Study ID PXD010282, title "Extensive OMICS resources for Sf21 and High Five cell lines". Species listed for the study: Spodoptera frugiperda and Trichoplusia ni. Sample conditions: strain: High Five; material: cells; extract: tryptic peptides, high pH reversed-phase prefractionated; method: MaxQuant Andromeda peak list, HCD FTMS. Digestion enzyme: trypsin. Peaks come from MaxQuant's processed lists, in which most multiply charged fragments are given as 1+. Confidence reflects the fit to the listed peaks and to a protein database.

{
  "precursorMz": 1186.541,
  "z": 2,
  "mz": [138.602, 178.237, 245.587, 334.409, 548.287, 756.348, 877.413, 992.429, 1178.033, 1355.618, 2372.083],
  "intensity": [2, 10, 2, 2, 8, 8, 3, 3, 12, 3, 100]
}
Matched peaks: 548.287 = y4, 877.413 = y7, 992.429 = y8, 756.348 = y12²⁺, 1178.033 = p-NH3²⁺, 2372.083 = p
Putative peptide: ELLTTMGDRFTDDDVDEMLR (60%) or anything else (40%)
Observed mass: 2371.067 Da